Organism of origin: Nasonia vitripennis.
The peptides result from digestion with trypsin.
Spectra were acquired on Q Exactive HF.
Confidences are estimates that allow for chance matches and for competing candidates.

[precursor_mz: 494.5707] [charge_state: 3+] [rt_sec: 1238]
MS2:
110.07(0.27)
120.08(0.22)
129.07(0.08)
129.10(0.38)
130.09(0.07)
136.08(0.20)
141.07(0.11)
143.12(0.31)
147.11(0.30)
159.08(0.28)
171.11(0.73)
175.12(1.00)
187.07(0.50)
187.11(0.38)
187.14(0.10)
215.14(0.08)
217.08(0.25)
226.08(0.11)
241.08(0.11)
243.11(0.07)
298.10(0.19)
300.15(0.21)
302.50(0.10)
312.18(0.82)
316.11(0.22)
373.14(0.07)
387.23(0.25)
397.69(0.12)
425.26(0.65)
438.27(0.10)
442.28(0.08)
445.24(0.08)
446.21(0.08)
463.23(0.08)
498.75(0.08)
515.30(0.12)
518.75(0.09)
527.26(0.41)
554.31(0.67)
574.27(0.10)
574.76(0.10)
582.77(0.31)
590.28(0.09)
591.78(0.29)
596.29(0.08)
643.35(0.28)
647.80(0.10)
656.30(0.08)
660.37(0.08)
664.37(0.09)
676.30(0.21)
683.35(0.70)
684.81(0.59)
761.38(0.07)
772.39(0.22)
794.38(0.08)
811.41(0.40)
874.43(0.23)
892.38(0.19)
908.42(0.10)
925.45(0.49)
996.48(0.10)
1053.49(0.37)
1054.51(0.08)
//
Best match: LGEEGANQEEIHR
Match confidence: 99%
Modified residues: none
Formula: C60H96N20O24
Precursor mass error: -0.2 ppm
Explained intensity: 69%
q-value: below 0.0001
Protein match: Glutamate decarboxylase (A0A7M7G2G6)
Residues: 93-105
Measured neutral mass: 1480.690 Da
Matched peaks: 175.12: y1 | 312.18: y2 | 425.26: y3 | 554.31: y4 | 683.35: y5 | 811.41: y6 | 925.45: y7 | 463.23: y7^2+ | 996.48: y8 | 498.75: y8^2+ | 1053.49: y9 | 527.26: y9^2+ | 591.78: y10^2+ | 656.30: y11^2+ | 684.81: y12^2+ | 171.11: b2 | 300.15: b3 | 794.38: y6-NH3 | 397.69: y6-NH3^2+ | 908.42: y7-NH3 | 518.75: y9-NH3^2+ | 582.77: y10-H2O^2+ | 676.30: y12-NH3^2+ | 143.12: a2 | 129.07: internal-GA | 159.08: internal-GE-CO | 187.07: internal-GE | 243.11: internal-NQ | 298.10: internal-GEE-H2O | 316.11: internal-GEE | 373.14: internal-GEEG | 110.07: imm(H)